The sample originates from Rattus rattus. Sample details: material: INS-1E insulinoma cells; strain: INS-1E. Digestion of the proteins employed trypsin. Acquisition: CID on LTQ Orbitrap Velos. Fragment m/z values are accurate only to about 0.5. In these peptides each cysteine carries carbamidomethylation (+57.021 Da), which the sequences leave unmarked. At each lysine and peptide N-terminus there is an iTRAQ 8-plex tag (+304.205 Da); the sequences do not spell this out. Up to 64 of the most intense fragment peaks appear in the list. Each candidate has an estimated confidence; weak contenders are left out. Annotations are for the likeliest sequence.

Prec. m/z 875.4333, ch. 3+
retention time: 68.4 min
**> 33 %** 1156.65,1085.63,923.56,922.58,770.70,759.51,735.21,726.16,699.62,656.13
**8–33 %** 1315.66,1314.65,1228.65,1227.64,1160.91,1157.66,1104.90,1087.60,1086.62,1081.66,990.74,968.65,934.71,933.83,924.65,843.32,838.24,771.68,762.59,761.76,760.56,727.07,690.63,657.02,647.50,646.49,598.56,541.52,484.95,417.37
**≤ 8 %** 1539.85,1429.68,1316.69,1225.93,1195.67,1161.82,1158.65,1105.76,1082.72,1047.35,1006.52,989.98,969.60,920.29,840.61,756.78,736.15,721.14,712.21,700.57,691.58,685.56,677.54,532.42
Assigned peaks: y3 +LER at 417.37 | y4 +D at 532.42 | y5 +N at 646.49 | y6 +L at 759.51 | y7 +Y at 922.58 | y8 +Y at 1085.63 | y9 +A at 1156.65 | y10 +A at 1227.64 | y11 +S at 1314.65 | y12 +D at 1429.68 | b3 +SRE at 677.54 | b4 +Y at 840.61 | b5 +Q at 968.65 | b5^2 at 484.95 | b6 +L at 1081.66 | b6^2 at 541.52 | b7 +N at 1195.67 | b7^2 at 598.56 | b8^2 +D at 656.13 | b9^2 +S at 699.62 | b10^2 +A at 735.21 | b11 +A at 1539.85 | b11^2 at 770.70 | b13^2 +YY at 933.83 | b14^2 +L at 989.98 | b15^2 +N at 1047.35 | b16^2 +D at 1104.90 | b18^2 +LE at 1225.93 | b9-H2O^2 at 690.63 | b10-H2O^2 at 726.16 | y6 M+1 at 760.56 | y7 M+1 at 923.56 | b5 M+1 at 969.60 | b6 M+1 at 1082.72 | y8 M+1 at 1086.62 | y9 M+1 at 1157.66 | y10 M+1 at 1228.65 | y11 M+1 at 1315.66
Assignment: SREYQLNDSAAYYLNDLER - high
Precursor mass error: -1.5 ppm; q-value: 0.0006; Protein: Guanine nucleotide-binding protein G(i) subunit alpha-2 (Gnai2, P04897)